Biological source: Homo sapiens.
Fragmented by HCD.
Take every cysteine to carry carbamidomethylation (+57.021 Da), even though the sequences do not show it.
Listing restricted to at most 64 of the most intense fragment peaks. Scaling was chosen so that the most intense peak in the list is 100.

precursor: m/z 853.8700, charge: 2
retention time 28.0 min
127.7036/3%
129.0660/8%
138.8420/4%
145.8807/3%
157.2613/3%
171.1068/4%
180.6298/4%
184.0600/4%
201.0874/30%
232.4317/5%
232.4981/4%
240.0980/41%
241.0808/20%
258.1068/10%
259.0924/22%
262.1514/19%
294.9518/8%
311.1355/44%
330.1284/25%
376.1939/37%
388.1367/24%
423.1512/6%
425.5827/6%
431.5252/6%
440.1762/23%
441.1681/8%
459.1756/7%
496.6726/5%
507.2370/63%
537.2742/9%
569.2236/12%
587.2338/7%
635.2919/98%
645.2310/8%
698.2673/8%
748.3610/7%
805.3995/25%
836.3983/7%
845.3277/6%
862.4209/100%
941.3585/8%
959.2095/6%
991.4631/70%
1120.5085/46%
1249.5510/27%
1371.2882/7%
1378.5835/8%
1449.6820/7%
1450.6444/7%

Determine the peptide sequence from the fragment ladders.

At charge 2+, a precursor m/z of 853.8700 gives a neutral mass of 1705.725 Da.

y series, read from the C-terminus, beginning at water plus a proton (19.018):
y2 262.1514: +243.1336 = possibly D + K, or R + S
y3 376.1939: +114.0425 = N
y4 507.2370: +131.0431 = M
y5 635.2919: +128.0549 = Q
y7 805.3995: +170.1076 = possibly A + V, or G + L/I
y8 862.4209: +57.0214 = G
y9 991.4631: +129.0422 = E
y10 1120.5085: +129.0454 = E
y11 1249.5510: +129.0425 = E
y12 1378.5835: +129.0325 = E
The last y ion falls 328.15 short of MH+, which corresponds to an unresolved gap

b ladder, starting at 1.007 for a proton, read from the N-terminus:
b2 258.1068: +257.0995 = possibly A + W, or C(+57.02) + P, or E + Q
b? 587.2338: +329.1270 = an unresolved gap

From b 258.1068, y 1378.5835 and the neutral mass: 71.05 = A

The steps fix [257.0995]AEEEEG[170.1076]QMN[243.1336], where a mass stands for residues that they leave open.

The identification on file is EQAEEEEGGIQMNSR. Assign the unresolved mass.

257.0995 = EQ (calculated 257.101)
170.1076 = GI (calculated 170.106)
243.1336 = SR (calculated 243.133)
Total: 1705.721 Da calculated, 1705.725 Da from the precursor.

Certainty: firm, 99%
Peaks accounted for: y(8) = 862.4209, y(5) = 635.2919, y(9) = 991.4631, y(4) = 507.2370, y(10) = 1120.5085, b(3)-H2O = 311.1355, b(2)-H2O = 240.0980, y(3) = 376.1939, internal AE = 201.0874, y(11) = 1249.5510, y(7) = 805.3995, internal AEE = 330.1284, internal EEE = 388.1367, b(4)-H2O = 440.1762, internal EE = 259.0924, b(2)-NH3 = 241.0808, y(2) = 262.1514, b(5)-H2O = 569.2236, b(2) = 258.1068, b(4)-NH3 = 441.1681, y(12) = 1378.5835, b(6)-H2O = 698.2673, b(9)-H2O = 941.3585, internal AEEE = 459.1756, b(5) = 587.2338